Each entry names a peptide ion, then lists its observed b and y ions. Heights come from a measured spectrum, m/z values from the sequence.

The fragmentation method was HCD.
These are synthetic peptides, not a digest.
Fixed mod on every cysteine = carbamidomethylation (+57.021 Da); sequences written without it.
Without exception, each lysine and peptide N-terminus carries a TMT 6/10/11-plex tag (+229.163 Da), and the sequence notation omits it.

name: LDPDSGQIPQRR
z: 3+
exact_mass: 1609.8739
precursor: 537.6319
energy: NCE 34
mz  norm. int.  annotation
175.1190  1300  y1
278.6693  1100  y4^2
335.2114  200  y5^2
343.2543  400  b1
427.7514  200  y7^2
458.2812  4500  b2
471.2674  10000  y8^2
556.3314  500  y4
577.3073  3701  y10^2
670.3609  1200  b4
718.8884  200  b11^2
757.3929  100  b5
814.4144  100  b6
942.4730  100  b7

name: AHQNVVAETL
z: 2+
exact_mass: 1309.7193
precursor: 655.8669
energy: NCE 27
mz  norm. int.  annotation
132.1019  400  y1
233.1496  2600  y2
362.1922  500  y3
390.2217  8101  b5^2
433.2293  400  y4
438.2662  500  b2
439.7559  7300  b6^2
475.2745  6802  b7^2
532.2977  400  y5
539.7958  10000  b8^2
566.3248  300  b3
590.3196  4299  b9^2
680.3677  400  b4
779.4362  1500  b5
878.5046  2200  b6
949.5417  1100  b7
1078.5842  800  b8

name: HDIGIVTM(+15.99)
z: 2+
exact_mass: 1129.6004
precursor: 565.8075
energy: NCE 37
mz  norm. int.  annotation
166.0532  3601  y1
267.1009  4299  y2
326.6844  1400  b4^2
366.1693  200  y3
367.2291  700  b1
383.2265  200  b5^2
482.2561  3201  b2
595.3401  1801  b3
652.3616  10000  b4
765.4457  6802  b5
864.5141  1801  b6
965.5618  200  b7